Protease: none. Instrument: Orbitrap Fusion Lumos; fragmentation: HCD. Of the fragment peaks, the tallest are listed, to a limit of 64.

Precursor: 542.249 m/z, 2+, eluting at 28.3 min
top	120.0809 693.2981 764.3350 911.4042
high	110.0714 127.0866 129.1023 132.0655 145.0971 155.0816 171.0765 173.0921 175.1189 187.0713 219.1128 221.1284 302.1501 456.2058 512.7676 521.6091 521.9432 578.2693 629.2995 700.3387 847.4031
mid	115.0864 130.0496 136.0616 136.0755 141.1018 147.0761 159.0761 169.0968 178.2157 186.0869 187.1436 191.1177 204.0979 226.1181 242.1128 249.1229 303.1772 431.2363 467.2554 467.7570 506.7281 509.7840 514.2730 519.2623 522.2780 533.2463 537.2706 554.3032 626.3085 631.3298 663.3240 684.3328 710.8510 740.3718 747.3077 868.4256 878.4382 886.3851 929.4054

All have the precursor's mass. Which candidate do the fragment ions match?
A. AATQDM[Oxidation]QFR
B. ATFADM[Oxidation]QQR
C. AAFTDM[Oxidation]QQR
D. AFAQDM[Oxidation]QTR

Option B, ATFADM[Oxidation]QQR. Number of matched b and y ions: 2 for A, 10 for B, 6 for C and 3 for D.

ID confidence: 0.99
Ions assigned: 764.34 is y6; 693.30 is y5; 120.08 is imm(F); 911.40 is y7; 700.34 is y6-CH4SO; 629.30 is y5-CH4SO; 847.40 is y7-CH4SO; 302.15 is b3-H2O; 456.21 is y7++; 145.10 is a2; 578.27 is y4; 173.09 is b2; 187.07 is int. AD; 221.13 is int. TF-CO; 155.08 is b2-H2O; 175.12 is y1; 219.11 is int. FA; 431.24 is y3; 191.12 is int. FA-CO; 514.27 is y4-CH4SO; 303.18 is y2; 159.08 is int. AD-CO; 249.12 is int. TF; 747.31 is y6-NH3; 506.73 is y8++; 533.25 is parent-H2O++